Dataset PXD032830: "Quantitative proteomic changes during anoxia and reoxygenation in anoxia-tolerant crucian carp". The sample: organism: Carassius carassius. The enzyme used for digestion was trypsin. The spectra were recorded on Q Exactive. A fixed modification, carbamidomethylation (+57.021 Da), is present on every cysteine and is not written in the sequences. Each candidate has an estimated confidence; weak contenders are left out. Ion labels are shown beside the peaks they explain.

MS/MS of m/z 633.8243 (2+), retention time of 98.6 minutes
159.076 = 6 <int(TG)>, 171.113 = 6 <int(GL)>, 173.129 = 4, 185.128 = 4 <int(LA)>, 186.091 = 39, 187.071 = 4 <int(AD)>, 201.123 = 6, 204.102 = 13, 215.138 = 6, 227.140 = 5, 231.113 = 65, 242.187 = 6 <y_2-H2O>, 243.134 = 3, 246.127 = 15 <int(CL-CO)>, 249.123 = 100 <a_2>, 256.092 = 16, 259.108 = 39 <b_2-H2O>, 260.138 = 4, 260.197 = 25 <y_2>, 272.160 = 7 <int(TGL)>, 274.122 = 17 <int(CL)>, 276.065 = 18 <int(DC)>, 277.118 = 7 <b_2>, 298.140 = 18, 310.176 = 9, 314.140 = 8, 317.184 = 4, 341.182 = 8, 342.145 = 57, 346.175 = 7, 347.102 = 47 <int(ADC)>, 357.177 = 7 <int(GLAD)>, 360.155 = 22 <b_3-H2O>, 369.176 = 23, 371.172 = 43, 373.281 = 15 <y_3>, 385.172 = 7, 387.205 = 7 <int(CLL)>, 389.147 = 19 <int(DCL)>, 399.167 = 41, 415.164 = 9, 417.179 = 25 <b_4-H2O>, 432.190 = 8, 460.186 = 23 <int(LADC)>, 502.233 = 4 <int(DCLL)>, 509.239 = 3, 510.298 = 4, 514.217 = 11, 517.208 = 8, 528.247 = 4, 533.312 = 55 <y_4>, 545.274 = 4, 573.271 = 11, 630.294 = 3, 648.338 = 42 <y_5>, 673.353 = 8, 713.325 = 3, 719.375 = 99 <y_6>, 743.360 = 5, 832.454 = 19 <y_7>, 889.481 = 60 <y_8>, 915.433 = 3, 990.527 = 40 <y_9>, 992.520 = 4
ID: EFTGLADCLLK
Certainty: almost certain, 99%
Calculated monoisotopic mass: 1265.6326 Da; Mass error: +1.2 ppm; Backbone bonds with an ion: 8 of 10; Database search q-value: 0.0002; Neutral mass: 1265.634 Da